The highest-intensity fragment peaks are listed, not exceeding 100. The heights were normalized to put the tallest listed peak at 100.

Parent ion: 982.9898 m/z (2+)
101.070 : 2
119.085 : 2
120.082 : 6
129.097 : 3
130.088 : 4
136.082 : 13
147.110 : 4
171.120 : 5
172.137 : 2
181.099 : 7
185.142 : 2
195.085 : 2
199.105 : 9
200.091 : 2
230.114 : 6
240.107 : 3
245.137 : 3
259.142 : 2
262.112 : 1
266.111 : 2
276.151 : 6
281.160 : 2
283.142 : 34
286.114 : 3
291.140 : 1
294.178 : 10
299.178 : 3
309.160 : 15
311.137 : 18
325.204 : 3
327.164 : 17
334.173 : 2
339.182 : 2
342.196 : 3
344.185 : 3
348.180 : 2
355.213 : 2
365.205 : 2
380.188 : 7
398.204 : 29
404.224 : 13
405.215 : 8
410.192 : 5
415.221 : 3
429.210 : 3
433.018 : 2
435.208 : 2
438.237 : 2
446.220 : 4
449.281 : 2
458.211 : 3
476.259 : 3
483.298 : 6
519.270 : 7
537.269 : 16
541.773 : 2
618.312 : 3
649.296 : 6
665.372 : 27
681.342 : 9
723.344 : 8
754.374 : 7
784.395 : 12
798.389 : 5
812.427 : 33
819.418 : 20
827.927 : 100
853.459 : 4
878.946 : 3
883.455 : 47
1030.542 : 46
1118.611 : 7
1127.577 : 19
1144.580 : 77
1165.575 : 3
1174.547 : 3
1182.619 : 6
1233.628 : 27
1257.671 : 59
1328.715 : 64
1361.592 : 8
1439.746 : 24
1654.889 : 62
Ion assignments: immonium Q 101.070, immonium F 120.082, y1-NH3 130.088, y1 147.110, PT-H2O internal 181.099, PT internal 199.105, TQ internal 230.114, a2 283.142, y2 294.178, PTQ-H2O internal 309.160, b2 311.137, PTQ internal 327.164, a3 380.188, PTQA internal 398.204, y3-H2O 404.224, y3-NH3 405.215, y4-H2O 519.270, y4 537.269, y5 665.372, y6 812.427, y14-NH3 2+ 819.418, y14 2+ 827.927, y7 883.455, y8 1030.542, y9-NH3 1127.577, y9 1144.580, y10 1257.671, y11 1328.715, y12-NH3 1439.746, y14 1654.889
Sequence: YFPTQALNFAFKDQFK
Confidence: firm
Molecular formula: C96H133N21O24
Monoisotopic mass: 1963.9832 Da
Precursor mass error: -9.3 ppm
Share of listed intensity explained: 78%
Cleavages seen: 11 of 15
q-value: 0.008
Precursor neutral mass: 1963.965 Da
Stretches of unproven order: Y1-F2, P3-Q5, D13-Q14

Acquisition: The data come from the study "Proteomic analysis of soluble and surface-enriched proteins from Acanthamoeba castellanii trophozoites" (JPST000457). The study profiles proteins of Acanthamoeba castellanii trophozoites to find candidates for immunodiagnosis and host infection. Soluble and surface-enriched protein fractions were separated by SDS-PAGE, and excised gel bands were analysed by LC-MS/MS. Protein cleavage by trypsin.